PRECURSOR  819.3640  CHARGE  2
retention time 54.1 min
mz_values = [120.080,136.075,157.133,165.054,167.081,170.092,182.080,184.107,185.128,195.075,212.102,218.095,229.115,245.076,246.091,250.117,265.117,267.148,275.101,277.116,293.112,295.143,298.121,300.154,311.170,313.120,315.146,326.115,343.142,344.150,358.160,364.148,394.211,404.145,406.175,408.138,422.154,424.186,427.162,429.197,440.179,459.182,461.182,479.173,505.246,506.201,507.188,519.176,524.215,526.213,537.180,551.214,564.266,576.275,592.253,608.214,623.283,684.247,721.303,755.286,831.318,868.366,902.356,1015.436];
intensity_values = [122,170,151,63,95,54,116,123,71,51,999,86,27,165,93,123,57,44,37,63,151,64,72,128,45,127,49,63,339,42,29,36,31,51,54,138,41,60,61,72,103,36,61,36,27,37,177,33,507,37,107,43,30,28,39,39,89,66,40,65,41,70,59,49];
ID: AIDEYEFFVPNMY
ID confidence: 99%
Not ruled out: none found
Mods: none; Molecular formula: C78H104N14O23S; Calculated mass: 1636.7119 Da; Precursor error: +0.9 ppm; Share of listed intensity explained: 49%; Cleavages seen: 11 of 12; Protein match: Larval serum protein 1 beta chain (Lsp1beta, P11996); Residues: 735-747; Organism: Drosophila melanogaster; Neutral mass: 1636.713 Da; Peptide ends: one end was not made by the enzyme; Residues the ladder does not order: A1-I2
Marked peaks:
* 524.215 = y4
* 343.142 = PNM internal
* 507.188 = y4-NH3
* 136.075 = imm Y
* 157.133 = a2
* 408.138 = DEY internal
* 300.154 = b3
* 313.120 = y2
* 120.080 = imm F
* 182.080 = y1
* 537.180 = DEYE internal
* 440.179 = YEF internal
* 623.283 = y5
* 429.197 = b4
* 185.128 = b2
* 868.366 = b7
* 427.162 = y3
* 424.186 = EFF internal
* 406.175 = EFF-H2O internal
* 404.145 = EYE-H2O internal
* 1015.436 = b8
* 311.170 = VPN internal
* 422.154 = EYE internal
* 721.303 = b6
* 592.253 = b5
* 506.201 = y4-H2O
* 394.211 = FFV internal
* 564.266 = a5
* 358.160 = IDE internal

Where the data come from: organism=Drosophila melanogaster. The sample: material: larval hemolymph; genotype: fat body Mgat2-V5-TurboID (Golgi-targeted); treatment: wing disc ablation. enzyme=trypsin. Precursors were fragmented using HCD; instrument: Q Exactive.